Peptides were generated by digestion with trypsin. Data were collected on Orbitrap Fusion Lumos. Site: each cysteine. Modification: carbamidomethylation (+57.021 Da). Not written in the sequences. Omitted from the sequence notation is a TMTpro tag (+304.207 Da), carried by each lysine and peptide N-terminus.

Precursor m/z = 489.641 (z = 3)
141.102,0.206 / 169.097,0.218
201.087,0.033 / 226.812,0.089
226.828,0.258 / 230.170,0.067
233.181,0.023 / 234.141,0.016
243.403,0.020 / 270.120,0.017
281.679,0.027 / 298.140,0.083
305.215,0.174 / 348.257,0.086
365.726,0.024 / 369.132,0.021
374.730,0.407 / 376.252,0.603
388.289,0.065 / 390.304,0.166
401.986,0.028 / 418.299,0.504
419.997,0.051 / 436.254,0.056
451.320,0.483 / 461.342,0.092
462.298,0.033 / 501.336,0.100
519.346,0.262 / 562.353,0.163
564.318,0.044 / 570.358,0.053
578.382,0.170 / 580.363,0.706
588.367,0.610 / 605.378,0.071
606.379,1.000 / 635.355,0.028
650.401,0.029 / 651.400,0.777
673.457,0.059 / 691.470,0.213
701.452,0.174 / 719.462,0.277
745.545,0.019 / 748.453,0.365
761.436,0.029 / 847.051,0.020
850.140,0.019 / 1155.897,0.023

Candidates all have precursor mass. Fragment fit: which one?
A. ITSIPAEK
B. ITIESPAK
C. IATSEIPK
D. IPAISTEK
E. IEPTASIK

Result: A, ITSIPAEK. Matched fragment ions of the b and y series: 9 for A, 3 for B, 2 for C, 3 for D and 2 for E.

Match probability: 0.99
Interpreted peaks: [(141.102, "int(PA-CO)"), (169.097, "int(PA)"), (201.087, "int(AE)"), (281.679, "y2-H2O^2"), (298.140, "int(PAE)"), (305.215, "whole tag"), (365.726, "y4-H2O^2"), (374.730, "y4^2"), (390.304, "a1"), (418.299, "b1"), (451.320, "y1"), (501.336, "b2-H2O"), (519.346, "b2"), (562.353, "y2-H2O"), (578.382, "a3"), (580.363, "y2"), (588.367, "b3-H2O"), (606.379, "b3"), (651.400, "y3"), (691.470, "a4"), (701.452, "b4-H2O"), (719.462, "b4"), (748.453, "y4")]